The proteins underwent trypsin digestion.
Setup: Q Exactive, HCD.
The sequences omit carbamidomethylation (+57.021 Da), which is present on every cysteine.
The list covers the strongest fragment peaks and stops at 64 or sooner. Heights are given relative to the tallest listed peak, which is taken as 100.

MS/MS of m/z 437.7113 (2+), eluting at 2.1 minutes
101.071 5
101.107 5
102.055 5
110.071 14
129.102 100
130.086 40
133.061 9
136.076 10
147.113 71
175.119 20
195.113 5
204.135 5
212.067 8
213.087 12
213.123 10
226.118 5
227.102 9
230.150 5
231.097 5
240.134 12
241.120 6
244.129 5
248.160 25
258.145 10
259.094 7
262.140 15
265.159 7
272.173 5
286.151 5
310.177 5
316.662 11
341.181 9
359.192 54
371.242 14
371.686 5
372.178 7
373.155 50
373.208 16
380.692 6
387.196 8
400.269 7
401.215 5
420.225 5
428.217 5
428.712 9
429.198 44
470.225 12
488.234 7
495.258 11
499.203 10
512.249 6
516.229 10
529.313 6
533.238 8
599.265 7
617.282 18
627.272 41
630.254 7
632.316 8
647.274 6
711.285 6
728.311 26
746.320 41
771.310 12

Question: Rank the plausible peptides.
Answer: KEEEPDK, 0.99

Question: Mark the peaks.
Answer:
y1: 147.113
y2: 262.140
y3: 359.192
y4: 488.234
y5: 617.282
y6: 746.320
b2: 258.145
b4: 516.229
b6: 728.311
y1-H2O: 129.102
y1-NH3: 130.086
y2-H2O: 244.129
y3-H2O: 341.181
y4-H2O: 470.225
y5-H2O: 599.265
b2-H2O: 240.134
b2-NH3: 241.120
b4-NH3: 499.203
b6-NH3: 711.285
a1: 101.107
a2: 230.150
p-NH3 2+: 429.198
int(PD): 213.087
int(EP): 227.102
int(EE-CO): 231.097
int(EE): 259.094
immonium E: 102.055

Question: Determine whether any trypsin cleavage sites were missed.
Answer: The missed-cleavage count is 1, with no cut after K1.

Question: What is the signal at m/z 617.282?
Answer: m/z 617.282 is due to y5, that is, the last 5 residues (EEPDK), charge 1+.

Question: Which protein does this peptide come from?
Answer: Pre-mRNA-splicing factor ATP-dependent RNA helicase PRP16 (DHX38, Q92620, Homo sapiens), residues 483 to 489 (shared; other genes: 2).